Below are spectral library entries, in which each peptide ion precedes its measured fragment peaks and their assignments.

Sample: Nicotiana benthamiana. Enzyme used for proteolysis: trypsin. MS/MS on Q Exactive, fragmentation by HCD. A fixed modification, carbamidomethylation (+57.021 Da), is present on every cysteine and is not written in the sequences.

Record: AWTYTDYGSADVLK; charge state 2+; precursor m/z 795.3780
[151.92]=0.230
[159.09]=0.568 imm(W)
[169.10]=0.301
[171.11]=0.230
[173.09]=0.308
[173.13]=0.326
[175.12]=0.657
[183.15]=0.254
[187.09]=0.701
[201.09]=0.286
[201.12]=0.549
[207.11]=0.234
[213.16]=0.422 internal-VL
[216.10]=0.315 internal-GSA
[217.08]=0.268
[230.13]=0.580 a(2)
[237.12]=0.435 internal-TY-CO
[258.12]=0.833 b(2)
[259.07]=0.255
[260.20]=0.367 y(2)
[265.12]=0.450 internal-TY
[277.12]=0.285
[341.16]=0.348 b(3)-H2O
[366.13]=0.338
[523.25]=0.290
[657.81]=0.424 y(12)-H2O^2
[689.38]=0.663 y(7)
[730.38]=0.397
[732.38]=0.300
[776.43]=0.548
[777.41]=0.387
[852.46]=0.958 y(8)
[872.39]=0.359
[877.43]=0.318
[967.47]=0.748 y(9)
[1068.53]=1.000 y(10)
[1069.51]=0.488
[1231.59]=0.884 y(11)
[1275.64]=0.431
[1332.64]=0.698 y(12)
Confidence in the match: high

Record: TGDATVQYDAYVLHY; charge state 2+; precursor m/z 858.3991
[155.08]=0.148
[159.08]=0.224 b(2)
[173.13]=0.140 internal-TV-CO
[201.12]=0.146 internal-TV
[226.12]=0.287
[228.13]=0.198 internal-VQ
[251.15]=0.172 internal-LH
[270.11]=0.142
[274.10]=0.834 b(3)
[281.16]=0.161
[319.14]=0.749 y(2)
[327.13]=0.207 b(4)-H2O
[345.14]=0.256 b(4)
[357.25]=0.386
[410.17]=0.137
[413.22]=0.136
[428.18]=0.496 b(5)-H2O
[432.22]=0.472 y(3)
[446.19]=0.175 b(5)
[499.25]=0.142
[527.25]=0.276 b(6)-H2O
[531.29]=0.176 y(4)
[616.30]=0.150
[694.35]=0.169 y(5)
[765.39]=0.170 y(6)
[769.46]=1.000
[880.42]=0.304 y(7)
[889.43]=0.483
[932.53]=0.143
[1003.52]=0.140
[1043.48]=0.615 y(8)
[1133.59]=0.146
[1153.54]=0.182 y(9)-H2O
[1154.51]=0.467 y(9)-NH3
[1155.53]=0.161
[1171.54]=0.490 y(9)
[1247.65]=0.308
[1270.61]=0.399 y(10)
[1360.72]=0.175
[1371.66]=0.332 y(11)
Confidence in the match: high

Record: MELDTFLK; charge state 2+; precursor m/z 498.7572
[159.09]=0.048
[170.06]=0.160
[175.12]=0.081
[183.15]=0.063
[188.07]=0.535
[197.13]=0.053
[199.18]=0.058
[201.12]=0.060
[215.08]=0.050
[215.14]=0.049
[216.07]=0.047
[221.13]=0.048 internal-TF-CO
[233.10]=0.871 a(2)
[233.16]=0.046
[244.06]=0.046
[249.12]=0.081 internal-TF
[260.20]=0.292 y(2)
[261.09]=0.543 b(2)
[312.16]=0.081 internal-LDT-H2O
[330.17]=0.130 internal-LDT
[346.14]=0.089 internal-DTF-H2O
[364.15]=0.099 internal-DTF
[385.22]=0.081
[407.26]=0.161 y(3)
[441.20]=0.101
[449.24]=0.089
[459.22]=0.117
[470.31]=0.057
[474.76]=0.049
[477.24]=0.144 internal-LDTF
[508.31]=0.336 y(4)
[562.32]=0.056
[588.27]=0.076
[606.28]=0.059
[623.34]=0.355 y(5)
[736.42]=1.000 y(6)
[755.48]=0.067
[795.38]=0.048
[847.45]=0.141 y(7)-H2O
[865.47]=0.670 y(7)
Confidence in the match: high